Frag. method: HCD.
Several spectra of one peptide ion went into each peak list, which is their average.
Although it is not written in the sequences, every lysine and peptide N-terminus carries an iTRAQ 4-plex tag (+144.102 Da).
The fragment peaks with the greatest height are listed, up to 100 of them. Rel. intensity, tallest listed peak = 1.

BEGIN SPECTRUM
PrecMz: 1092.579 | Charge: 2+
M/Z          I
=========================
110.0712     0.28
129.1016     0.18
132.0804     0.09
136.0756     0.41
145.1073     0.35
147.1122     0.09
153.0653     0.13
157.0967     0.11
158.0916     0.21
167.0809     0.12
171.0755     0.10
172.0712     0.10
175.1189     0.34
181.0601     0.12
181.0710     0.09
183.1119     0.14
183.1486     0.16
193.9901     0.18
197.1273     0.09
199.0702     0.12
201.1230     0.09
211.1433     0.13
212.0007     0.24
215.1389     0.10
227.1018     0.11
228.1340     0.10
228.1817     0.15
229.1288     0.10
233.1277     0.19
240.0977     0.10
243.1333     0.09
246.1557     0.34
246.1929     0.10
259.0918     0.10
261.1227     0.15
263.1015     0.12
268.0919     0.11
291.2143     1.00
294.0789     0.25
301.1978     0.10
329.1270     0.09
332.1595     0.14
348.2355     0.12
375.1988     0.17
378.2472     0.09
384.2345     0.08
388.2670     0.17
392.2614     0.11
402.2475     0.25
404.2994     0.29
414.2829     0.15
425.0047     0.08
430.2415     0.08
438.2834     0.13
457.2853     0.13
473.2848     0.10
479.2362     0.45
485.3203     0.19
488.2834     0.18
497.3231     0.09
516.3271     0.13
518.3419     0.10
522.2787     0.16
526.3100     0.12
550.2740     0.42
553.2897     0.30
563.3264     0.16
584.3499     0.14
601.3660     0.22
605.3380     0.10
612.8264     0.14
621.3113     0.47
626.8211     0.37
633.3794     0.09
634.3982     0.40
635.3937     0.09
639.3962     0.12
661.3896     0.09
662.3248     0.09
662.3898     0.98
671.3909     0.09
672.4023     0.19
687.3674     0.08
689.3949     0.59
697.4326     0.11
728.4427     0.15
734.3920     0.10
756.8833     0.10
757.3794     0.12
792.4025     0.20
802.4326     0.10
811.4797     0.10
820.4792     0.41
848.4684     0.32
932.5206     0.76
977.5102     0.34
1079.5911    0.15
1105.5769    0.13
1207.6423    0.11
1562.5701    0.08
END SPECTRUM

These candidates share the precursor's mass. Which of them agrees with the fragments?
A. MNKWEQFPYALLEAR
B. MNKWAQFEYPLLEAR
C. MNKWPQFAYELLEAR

A = MNKWEQFPYALLEAR.

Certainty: 99%
Explained peaks: 662.3898 = b3 | 932.5206 = y8 | 479.2362 = internal-FPYA | 136.0756 = immonium Y | 820.4792 = a4 | 634.3982 = a3 | 626.8211 = b7(2+) | 145.1073 = cleaved tag | 175.1189 = y1 | 977.5102 = b5 | 246.1557 = y2 | 848.4684 = b4 | 601.3660 = y5 | 158.0916 = y1-NH3 | 792.4025 = b10(2+) | 672.4023 = y6 | 488.2834 = y4 | 375.1988 = y3 | 1079.5911 = y9 | 332.1595 = internal-PYA | 1105.5769 = b6 | 757.3794 = b9(2+) 13C | 1207.6423 = y10 | 756.8833 = b9(2+) | 229.1288 = y2-NH3 | 635.3937 = a3 13C | 687.3674 = internal-PYALLE